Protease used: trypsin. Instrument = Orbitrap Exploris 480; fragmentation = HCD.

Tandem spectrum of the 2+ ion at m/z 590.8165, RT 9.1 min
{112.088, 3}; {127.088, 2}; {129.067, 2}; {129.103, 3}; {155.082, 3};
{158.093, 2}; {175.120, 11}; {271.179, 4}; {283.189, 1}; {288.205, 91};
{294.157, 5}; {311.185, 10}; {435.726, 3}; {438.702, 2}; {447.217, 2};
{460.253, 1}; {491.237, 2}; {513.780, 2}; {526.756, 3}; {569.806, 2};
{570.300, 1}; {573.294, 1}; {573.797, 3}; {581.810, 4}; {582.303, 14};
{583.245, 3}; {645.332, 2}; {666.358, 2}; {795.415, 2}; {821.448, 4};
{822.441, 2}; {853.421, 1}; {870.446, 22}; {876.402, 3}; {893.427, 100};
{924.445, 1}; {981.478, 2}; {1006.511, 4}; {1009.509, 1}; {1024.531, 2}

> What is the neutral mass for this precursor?
Take the m/z, subtract 1.00728, multiply what remains by 2, and you get 1179.618 Da.

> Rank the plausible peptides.
GPRPQAGNDLR (prob. 99%)

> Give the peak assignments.
imm. R-NH3 (112.088), a2+ (127.088), int AG (129.067), b2+ (155.082), y1-NH3+ (158.093), y1+ (175.120), y2-NH3+ (271.179), a3+ (283.189), y2+ (288.205), b3-NH3+ (294.157), b3+ (311.185), y8++ (435.726), b9-NH3++ (438.702), b9++ (447.217), y9++ (513.780), prec-H2O++ (581.810), prec-NH3++ (582.303), y6+ (645.332), y8-NH3+ (853.421), y8+ (870.446), b9-NH3+ (876.402), b9+ (893.427), b10+ (1006.511)

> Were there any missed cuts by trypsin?
There are none.

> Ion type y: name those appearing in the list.
y1, y2, y6, y8 and y9.

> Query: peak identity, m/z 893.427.
The signal at m/z 893.427 corresponds to b9+, namely the first 9 residues (GPRPQAGND), charge 1+.